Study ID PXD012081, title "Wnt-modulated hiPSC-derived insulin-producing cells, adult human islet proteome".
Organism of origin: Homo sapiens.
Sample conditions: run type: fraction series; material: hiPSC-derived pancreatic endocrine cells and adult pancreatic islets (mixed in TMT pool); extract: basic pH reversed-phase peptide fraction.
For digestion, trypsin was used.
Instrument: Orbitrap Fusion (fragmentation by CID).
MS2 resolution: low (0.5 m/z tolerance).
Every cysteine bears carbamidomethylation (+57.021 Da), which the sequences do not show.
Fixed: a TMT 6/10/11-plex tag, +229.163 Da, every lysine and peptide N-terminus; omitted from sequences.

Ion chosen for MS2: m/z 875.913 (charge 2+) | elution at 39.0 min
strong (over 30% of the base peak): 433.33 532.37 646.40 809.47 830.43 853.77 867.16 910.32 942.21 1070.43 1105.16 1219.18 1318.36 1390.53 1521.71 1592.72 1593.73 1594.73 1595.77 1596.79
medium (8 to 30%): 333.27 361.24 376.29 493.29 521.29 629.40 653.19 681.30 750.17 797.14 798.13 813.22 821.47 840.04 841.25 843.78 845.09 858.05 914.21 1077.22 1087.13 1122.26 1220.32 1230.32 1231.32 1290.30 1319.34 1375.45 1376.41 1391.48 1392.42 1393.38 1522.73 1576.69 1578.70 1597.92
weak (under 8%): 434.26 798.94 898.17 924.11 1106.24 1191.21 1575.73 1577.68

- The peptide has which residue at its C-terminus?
  The residue is lysine (K).

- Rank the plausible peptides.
  1. MCCCTYNVGK (almost certain, 99%)

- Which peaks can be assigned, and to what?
  a1+	333.27
b1+	361.24
y1+	376.29
y2+	433.33
y2+ isotope	434.26
a2+	493.29
b2+	521.29
y3+	532.37
y4-NH3+	629.40
y4+	646.40
a3+	653.19
b3+	681.30
y5+	809.47
a4+	813.22
b4+	841.25
parent-H2O++	867.16
y6+	910.32
a5+	914.21
b5-H2O+	924.11
b5+	942.21
y7+	1070.43
b6+	1105.16
b6+ isotope	1106.24
a7+	1191.21
b7+	1219.18
b7+ isotope	1220.32
y8+	1230.32
y8+ isotope	1231.32
b8+	1318.36
b8+ isotope	1319.34
b9+	1375.45
b9+ isotope	1376.41
y9+	1390.53
y9+ isotope	1391.48

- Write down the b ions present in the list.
  b1, b2, b3, b4, b5, b6, b7, b8 and b9.

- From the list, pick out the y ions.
  y1, y2, y3, y4, y5, y6, y7, y8 and y9.

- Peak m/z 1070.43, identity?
  Ion: y7+. m/z: 1070.43. Corresponds to the last 7 residues (CTYNVGK), charge 1+.

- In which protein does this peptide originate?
  Fibrillin-2 (FBN2, P35556), residues 1761 to 1770.